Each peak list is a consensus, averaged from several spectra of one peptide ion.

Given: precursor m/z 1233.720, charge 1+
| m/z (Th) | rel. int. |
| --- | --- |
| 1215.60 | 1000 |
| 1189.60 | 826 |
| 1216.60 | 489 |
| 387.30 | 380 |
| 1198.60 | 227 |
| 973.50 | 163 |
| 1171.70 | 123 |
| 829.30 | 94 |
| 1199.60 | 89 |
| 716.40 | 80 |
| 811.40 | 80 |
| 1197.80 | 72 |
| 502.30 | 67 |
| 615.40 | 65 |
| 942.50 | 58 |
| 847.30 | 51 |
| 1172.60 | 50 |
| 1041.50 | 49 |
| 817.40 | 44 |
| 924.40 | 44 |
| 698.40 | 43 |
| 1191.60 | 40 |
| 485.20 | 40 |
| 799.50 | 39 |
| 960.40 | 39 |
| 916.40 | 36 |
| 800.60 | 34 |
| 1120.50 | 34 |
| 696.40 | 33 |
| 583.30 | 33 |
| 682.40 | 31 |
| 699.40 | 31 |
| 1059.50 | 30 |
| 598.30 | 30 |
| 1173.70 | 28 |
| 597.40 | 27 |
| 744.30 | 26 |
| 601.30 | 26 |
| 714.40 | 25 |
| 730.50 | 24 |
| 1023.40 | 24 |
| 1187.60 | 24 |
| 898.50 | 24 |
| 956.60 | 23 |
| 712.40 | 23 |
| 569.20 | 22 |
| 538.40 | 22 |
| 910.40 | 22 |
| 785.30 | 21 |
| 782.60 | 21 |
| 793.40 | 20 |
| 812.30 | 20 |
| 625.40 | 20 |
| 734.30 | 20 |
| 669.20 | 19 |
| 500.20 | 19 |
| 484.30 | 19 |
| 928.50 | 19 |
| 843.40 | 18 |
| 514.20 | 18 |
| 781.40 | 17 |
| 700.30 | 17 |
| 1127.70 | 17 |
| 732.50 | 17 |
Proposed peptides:
- IFGVTTLDIVR - 99%
PTMs: none
Chemical formula: C57H96N14O16
Explained intensity: 32%
Protein match: Malate dehydrogenase, mitochondrial (Mdh2, P04636)
Ions assigned:
- y3, 387.30
- b8-H2O, 829.30
- y9, 973.50
- p-H2O, 1215.60

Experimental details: The specimen is from Rattus norvegicus. How were the ions fragmented? By CID. Fragment m/z values are accurate only to about 0.5.